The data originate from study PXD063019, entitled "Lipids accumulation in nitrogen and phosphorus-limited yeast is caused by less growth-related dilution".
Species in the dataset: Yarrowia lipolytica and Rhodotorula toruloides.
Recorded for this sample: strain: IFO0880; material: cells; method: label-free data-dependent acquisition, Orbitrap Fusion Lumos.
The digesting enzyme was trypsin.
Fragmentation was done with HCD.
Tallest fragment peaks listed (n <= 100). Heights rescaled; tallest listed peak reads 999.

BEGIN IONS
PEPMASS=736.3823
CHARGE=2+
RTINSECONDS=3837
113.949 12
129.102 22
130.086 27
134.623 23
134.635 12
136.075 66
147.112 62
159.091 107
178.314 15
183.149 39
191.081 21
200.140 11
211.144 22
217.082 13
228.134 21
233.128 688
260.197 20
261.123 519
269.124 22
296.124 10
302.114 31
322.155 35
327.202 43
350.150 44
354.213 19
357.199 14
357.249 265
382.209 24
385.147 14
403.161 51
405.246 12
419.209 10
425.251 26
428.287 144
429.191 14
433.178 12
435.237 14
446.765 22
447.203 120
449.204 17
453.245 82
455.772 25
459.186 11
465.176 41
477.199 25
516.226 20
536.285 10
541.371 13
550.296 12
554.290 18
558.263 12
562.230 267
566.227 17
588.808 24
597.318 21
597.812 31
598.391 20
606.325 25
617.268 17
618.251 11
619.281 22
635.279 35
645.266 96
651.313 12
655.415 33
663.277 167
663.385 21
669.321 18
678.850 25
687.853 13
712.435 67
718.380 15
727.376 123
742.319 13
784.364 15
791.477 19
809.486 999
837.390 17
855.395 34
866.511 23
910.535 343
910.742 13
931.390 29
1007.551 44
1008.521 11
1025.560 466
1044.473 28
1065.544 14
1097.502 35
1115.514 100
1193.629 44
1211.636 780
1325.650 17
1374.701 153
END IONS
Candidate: PYWDTPGGGIAPIK - 99%
PTMs: none
Calculated monoisotopic mass: 1470.7507 Da
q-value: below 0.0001
Neutral mass: 1470.750 Da
Order taken from the database: none
Fragment annotation: 809.486 -> y9 | 1211.636 -> y12 | 233.128 -> a2 | 261.123 -> b2 | 1025.560 -> y11 | 910.535 -> y10 | 562.230 -> b4 | 357.249 -> y3 | 663.277 -> b5 | 1374.701 -> y13 | 428.287 -> y4 | 727.376 -> precursor-H2O(2+) | 447.203 -> b3 | 159.091 -> immonium W | 1115.514 -> b11 | 645.266 -> b5-H2O | 453.245 -> int. PGGGIA | 712.435 -> y8 | 136.075 -> immonium Y | 147.112 -> y1 | 403.161 -> int. WDT | 1193.629 -> y12-H2O | 350.150 -> int. YW | 1007.551 -> y11-H2O | 465.176 -> int. YWD | 183.149 -> int. PI-CO | 635.279 -> a5 | 1097.502 -> b11-H2O | 322.155 -> int. YW-CO | 655.415 -> y7 | 302.114 -> int. WD | 597.812 -> y12-NH3(2+) | 931.390 -> b9 | 1044.473 -> b10 | 130.086 -> y1-NH3 | 606.325 -> y12(2+) | 678.850 -> y13-H2O(2+) | 455.772 -> y10(2+) | 382.209 -> int. PGGGI | 211.144 -> int. PI | 446.765 -> y10-H2O(2+) | 129.102 -> y1-H2O | 269.124 -> int. PGGG | 228.134 -> int. GGI | 597.318 -> y12-H2O(2+) | 598.391 -> y6 | 260.197 -> y2 | 566.227 -> int. YWDT | 1325.650 -> b13 | 429.191 -> b3-H2O | 541.371 -> y5 | 687.853 -> y13(2+) | 217.082 -> int. DT | 742.319 -> b6-H2O | 405.246 -> y9(2+) | 419.209 -> a3